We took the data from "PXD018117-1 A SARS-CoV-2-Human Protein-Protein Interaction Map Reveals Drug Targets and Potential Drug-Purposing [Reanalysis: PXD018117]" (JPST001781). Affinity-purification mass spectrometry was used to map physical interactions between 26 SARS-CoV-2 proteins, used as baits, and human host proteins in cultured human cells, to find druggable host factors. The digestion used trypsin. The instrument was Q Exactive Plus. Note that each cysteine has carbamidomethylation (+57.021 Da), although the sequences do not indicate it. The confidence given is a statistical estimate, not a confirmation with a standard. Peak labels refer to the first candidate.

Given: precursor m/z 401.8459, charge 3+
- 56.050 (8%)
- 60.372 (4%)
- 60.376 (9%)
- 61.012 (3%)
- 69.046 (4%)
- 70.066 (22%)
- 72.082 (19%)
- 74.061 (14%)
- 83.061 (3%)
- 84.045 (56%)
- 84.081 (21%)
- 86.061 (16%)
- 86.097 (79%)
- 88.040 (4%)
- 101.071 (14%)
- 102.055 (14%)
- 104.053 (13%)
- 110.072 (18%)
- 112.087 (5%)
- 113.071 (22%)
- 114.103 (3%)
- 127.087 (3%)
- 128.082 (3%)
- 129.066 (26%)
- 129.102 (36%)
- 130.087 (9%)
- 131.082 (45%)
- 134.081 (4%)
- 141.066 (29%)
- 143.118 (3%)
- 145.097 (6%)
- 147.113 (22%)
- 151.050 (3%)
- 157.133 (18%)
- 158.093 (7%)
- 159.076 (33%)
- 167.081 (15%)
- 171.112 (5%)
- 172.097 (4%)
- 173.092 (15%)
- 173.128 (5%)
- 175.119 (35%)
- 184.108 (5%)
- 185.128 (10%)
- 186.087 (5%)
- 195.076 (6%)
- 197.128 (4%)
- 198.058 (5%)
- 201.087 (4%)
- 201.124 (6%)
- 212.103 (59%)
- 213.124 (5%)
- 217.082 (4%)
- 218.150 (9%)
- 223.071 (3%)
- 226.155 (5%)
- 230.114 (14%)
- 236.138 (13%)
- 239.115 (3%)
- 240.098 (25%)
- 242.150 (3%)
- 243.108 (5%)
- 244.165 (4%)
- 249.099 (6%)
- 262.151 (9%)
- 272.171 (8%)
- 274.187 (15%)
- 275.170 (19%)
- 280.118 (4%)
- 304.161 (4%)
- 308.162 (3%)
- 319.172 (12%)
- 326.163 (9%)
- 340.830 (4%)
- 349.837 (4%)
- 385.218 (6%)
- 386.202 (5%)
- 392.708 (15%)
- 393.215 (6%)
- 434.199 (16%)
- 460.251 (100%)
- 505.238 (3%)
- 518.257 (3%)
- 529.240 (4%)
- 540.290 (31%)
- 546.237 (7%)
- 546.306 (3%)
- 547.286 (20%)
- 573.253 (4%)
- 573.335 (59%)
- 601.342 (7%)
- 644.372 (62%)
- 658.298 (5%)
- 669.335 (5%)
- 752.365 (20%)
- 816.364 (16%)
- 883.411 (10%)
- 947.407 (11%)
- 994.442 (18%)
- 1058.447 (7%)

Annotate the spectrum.
y1 +R at 175.119, y2 +V at 274.187, y4 +HE at 540.290, y5 +E at 669.335, y6 +M(ox) at 816.364, y7 +M at 947.407, y1-NH3 at 158.093, y3-H2O at 385.218, y3-NH3 at 386.202, y5-H2O++ at 326.163, y6-CH4SO at 752.365, y7-CH4SO at 883.411, y8-NH3 at 1058.447, b2-H2O at 239.115, b2-NH3 at 240.098, a1 at 101.071, imm V at 72.082, imm E-H2O at 84.045, imm E at 102.055, imm M at 104.053, imm H at 110.072, imm R-NH3 at 112.087

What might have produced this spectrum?
QQMM(ox)EHEVR
Posterior probability: 0.98

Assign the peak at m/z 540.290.
m/z 540.290 is due to y4, that is, the last 4 residues (HEVR), charge 1+.

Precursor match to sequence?
Theoretical m/z 401.8464; mass error -1.1 ppm.

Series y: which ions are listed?
y1, y2, y4, y5, y6 and y7.

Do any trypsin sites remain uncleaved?
None present.